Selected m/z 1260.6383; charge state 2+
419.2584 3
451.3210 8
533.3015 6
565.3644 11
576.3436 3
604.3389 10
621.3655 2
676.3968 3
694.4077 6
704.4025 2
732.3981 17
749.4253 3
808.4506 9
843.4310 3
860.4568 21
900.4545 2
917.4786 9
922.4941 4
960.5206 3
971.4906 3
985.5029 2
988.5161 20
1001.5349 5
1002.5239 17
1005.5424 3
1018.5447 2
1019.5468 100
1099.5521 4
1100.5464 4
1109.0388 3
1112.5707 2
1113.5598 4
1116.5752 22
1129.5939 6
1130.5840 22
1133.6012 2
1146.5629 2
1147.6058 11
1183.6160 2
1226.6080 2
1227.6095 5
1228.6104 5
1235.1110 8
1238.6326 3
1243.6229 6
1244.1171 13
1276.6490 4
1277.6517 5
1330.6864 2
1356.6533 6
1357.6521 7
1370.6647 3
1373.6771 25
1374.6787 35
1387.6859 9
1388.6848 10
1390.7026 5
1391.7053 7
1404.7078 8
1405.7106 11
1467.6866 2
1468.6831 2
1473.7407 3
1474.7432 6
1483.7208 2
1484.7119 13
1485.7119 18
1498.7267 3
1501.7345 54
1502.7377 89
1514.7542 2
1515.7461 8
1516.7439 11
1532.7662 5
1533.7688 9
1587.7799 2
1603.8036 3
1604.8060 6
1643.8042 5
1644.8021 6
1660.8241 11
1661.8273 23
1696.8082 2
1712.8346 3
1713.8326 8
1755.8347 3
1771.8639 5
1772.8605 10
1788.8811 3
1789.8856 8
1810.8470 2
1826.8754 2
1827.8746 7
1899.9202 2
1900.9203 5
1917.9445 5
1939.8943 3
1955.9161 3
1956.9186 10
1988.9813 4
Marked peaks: y1 +K[+304.2071] (451.3210), y2 +N (565.3644), y3 +E (694.4077), y4 +N (808.4506), y5 +N (922.4941), y6 +P (1019.5468), y7 +Q (1147.6058), y8 +E (1276.6490), y9 +Q (1404.7078), y10 +Q (1532.7662), y11 +A (1603.8036), y12 +G (1660.8241), y13 +Q (1788.8811), b1 +[+304.2071]-N (419.2584), b2 +N (533.3015), b3 +A (604.3389), b4 +Q (732.3981), b5 +Q (860.4568), b6 +G (917.4786), b7 +A (988.5161), b8 +Q (1116.5752), b10 +QE (1373.6771), b11 +Q (1501.7345), b13 +PN (1712.8346), b14 +N (1826.8754), b15 +E (1955.9161), y3-18 (676.3968), y6-18 (1001.5349), y6-17 (1002.5239), y7-18 (1129.5939), y7-17 (1130.5840), y9-17 (1387.6859), y10-18 (1514.7542), y10-17 (1515.7461), y12-17 (1643.8042), y13-17 (1771.8639), y14-17 (1899.9202), b5-17 (843.4310), b6-17 (900.4545), b7-17 (971.4906), b8-17 (1099.5521), b9-17 (1227.6095), b10-17 (1356.6533), b11-18 (1483.7208), b11-17 (1484.7119), a3 (576.3436), a4 (704.4025), a7 (960.5206), a11 (1473.7407), b8-17 isotope (1100.5464), b9-17 isotope (1228.6104), y8 isotope (1277.6517), b10-17 isotope (1357.6521), b10 isotope (1374.6787), y9-17 isotope (1388.6848), y9 isotope (1405.7106), a11 isotope (1474.7432), b11-17 isotope (1485.7119), b11 isotope (1502.7377), y10-17 isotope (1516.7439), y10 isotope (1533.7688), y12-17 isotope (1644.8021), y13-17 isotope (1772.8605)
Proposed sequence: [+304.2071]-NNAQQGAQQEQPNNENK[+304.2071]
ID confidence: 0.99
Close rivals: n/a
Modifications: a TMTpro tag on the N-terminus and a TMTpro tag on K17 | Explained intensity: 81% | Cleavages seen: 16 of 16 | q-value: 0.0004 | Residues whose order the peaks leave open: none

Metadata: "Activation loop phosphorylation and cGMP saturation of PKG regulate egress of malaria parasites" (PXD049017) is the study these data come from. Material from Plasmodium falciparum 3D7 was analysed. The study examines how stimulation loop phosphorylation (T695) and cGMP binding regulate the Plasmodium falciparum cGMP-dependent protein kinase PKG during egress. Schizonts from a PKG-GFP control line and rapamycin-treated T695A and T695E mutant lines were synchronised with compound 2, released for 15 minutes, and profiled by TMTpro 18-plex phosphoproteomics. All conditions are mixed in each run. Conditions of this sample: strain: 3D7; material: schizonts; treatment: compound 2 for 2 h then washout for 15 min; extract: phosphopeptides (SMOAC TiO2 and Fe-NTA), high pH reversed-phase fraction; tmt mix: PKG-GFP control, pkg T695A and pkg T695E lines (rapamycin treated), 3 biological x 2 technical replicates; fraction: 4. Proteins were proteolysed with trypsin. Instrument and fragmentation method: Orbitrap Eclipse, CID.